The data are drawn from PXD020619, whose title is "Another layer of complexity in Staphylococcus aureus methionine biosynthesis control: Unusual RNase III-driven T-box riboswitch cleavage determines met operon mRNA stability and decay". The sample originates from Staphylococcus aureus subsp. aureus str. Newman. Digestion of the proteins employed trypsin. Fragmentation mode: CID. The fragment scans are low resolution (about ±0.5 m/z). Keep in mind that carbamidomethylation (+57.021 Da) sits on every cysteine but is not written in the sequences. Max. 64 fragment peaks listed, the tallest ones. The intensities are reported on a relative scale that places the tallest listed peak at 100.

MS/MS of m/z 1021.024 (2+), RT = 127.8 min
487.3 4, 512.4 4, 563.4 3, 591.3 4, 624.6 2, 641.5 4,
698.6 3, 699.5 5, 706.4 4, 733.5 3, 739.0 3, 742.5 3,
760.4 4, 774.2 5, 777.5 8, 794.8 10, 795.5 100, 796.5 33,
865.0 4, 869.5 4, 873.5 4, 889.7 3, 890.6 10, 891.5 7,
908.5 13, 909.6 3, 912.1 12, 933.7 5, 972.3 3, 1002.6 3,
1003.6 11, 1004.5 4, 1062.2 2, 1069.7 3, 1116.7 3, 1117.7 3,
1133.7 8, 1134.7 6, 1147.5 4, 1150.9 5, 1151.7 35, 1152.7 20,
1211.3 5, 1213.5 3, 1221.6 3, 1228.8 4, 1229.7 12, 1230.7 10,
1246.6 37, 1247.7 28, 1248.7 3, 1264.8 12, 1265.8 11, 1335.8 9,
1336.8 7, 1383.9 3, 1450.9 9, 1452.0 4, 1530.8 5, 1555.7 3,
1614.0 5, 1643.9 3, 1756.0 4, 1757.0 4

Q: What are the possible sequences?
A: VVDNYDAIENIPGELIMK(+8.01) [confident]

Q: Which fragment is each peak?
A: y7 795.5, b11 1246.6, y10 1151.7, y7 M+1 796.5, b11 M+1 1247.7, y10 M+1 1152.7, y8 908.5, b11-NH3 1229.7, y11 1264.8, y11 M+1 1265.8, y8-H2O or b8 890.6, b11-NH3 M+1 1230.7, y13 1450.9, y12 1335.8, b7 777.5, y12 M+1 1336.8, y14 1614.0, b6 706.4, b16 M+1 1757.0, y13 M+1 1452.0, b11-H2O 1228.8, b7-NH3 760.4, b8-NH3 873.5, b5 591.3, y4 512.4, y5 641.5, b16 1756.0, y8 M+1 909.6, a5 563.4, b10-NH3 1116.7, b9-NH3 1002.6, y6 698.6

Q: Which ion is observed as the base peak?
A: mz=795.5; ion=y7; description=the last 7 residues (PGELIMK), charge 1+

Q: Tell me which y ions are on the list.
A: y4, y5, y6, y7, y8, y10, y11, y12, y13 and y14.

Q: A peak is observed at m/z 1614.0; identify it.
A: mz=1614.0; ion=y14; description=the last 14 residues (YDAIENIPGELIMK), charge 1+